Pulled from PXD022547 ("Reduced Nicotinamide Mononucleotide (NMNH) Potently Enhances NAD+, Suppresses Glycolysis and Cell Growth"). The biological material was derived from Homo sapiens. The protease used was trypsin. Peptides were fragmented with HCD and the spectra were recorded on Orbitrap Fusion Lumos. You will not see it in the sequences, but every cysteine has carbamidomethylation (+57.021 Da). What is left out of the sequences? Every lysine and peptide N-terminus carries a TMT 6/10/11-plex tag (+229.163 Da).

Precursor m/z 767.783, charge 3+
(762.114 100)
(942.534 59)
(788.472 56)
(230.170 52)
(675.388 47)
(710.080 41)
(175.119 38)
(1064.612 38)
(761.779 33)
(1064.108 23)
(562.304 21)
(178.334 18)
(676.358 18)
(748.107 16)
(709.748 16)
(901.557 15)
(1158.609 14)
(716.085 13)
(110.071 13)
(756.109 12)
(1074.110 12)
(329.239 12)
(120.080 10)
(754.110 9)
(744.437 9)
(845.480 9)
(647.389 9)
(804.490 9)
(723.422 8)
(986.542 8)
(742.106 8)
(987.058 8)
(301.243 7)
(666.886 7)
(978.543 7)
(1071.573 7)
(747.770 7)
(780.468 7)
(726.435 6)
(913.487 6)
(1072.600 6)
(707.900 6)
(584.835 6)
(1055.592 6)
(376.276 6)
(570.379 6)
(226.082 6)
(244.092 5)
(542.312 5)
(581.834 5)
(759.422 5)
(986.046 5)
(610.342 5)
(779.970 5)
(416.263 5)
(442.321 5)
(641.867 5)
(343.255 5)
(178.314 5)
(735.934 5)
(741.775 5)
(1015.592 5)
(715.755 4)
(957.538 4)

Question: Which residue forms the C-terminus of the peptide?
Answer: Arginine (R)

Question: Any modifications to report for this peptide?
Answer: Nope.

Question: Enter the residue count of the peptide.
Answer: 16 residues.

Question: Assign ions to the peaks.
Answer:
y_1 +R: 175.119
y_15++: 987.058
b_1 +V: 329.239
b_4 +TMD: 676.358
b_6++ +KE: 581.834
b_7++ +G: 610.342
b_8++ +L: 666.886
b_9++ +L: 723.422
b_10++ +L: 779.970
b_15++: 1064.108
y_12-H2O++: 804.490
y_15-NH3++: 978.543
b_5-H2O: 1015.592
b_15-NH3++: 1055.592
a_1: 301.243
precursor-H2O+++: 761.779
precursor-NH3+++: 762.114
whole tag: 230.170
b_10++ iso1: 780.468
b_15++ iso1: 1064.612

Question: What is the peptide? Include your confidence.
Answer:
1) VTMDKEGLLLLSRPDR (99%)

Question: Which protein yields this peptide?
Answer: Inter-alpha-trypsin inhibitor heavy chain H4 (ITIH4, Q3T052, Bos taurus), residues 813 to 828.

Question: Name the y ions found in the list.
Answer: y1 and y15.

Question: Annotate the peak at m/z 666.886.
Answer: The m/z 666.886 peak is b_8++, meaning the first 8 residues (VTMDKEGL), charge 2+.